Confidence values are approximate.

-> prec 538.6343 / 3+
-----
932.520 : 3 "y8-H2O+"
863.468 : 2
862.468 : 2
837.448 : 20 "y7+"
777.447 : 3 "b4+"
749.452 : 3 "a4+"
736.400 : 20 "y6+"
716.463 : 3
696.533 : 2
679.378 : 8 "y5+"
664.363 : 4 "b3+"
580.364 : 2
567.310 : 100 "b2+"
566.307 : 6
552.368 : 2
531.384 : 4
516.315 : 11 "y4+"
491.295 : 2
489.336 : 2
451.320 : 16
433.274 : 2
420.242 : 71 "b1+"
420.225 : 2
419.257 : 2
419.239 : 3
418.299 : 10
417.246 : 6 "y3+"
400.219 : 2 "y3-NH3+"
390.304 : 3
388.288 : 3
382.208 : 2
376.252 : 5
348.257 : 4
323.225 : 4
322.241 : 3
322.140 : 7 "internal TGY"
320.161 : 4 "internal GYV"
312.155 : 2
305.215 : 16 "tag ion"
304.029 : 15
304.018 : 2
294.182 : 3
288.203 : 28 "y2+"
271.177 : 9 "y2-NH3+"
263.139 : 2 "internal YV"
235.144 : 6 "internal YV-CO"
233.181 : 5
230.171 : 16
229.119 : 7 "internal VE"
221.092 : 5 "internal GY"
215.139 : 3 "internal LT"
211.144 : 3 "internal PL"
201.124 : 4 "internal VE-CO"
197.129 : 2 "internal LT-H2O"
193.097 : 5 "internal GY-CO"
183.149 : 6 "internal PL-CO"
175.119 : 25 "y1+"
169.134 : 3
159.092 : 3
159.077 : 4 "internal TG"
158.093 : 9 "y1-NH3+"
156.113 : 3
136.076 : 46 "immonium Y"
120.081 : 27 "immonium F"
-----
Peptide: (+304.21)-DFPLTGYVELR
Chance of being right: 99%
Modifications: a TMTpro tag on the N-terminus | Chemical formula: C69[13C]7H117N15[15N]2O21 | Monoisotopic mass: 1612.8785 Da | Error: +1.6 ppm | Bond coverage: 10 of 10 | Organism: Rattus norvegicus | Precursor neutral mass: 1612.881 Da

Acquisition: The sample was prepared from Rattus norvegicus. Digestion was done with trypsin. The peptide ions were fragmented by HCD; the mass spectrometer was Q Exactive HF.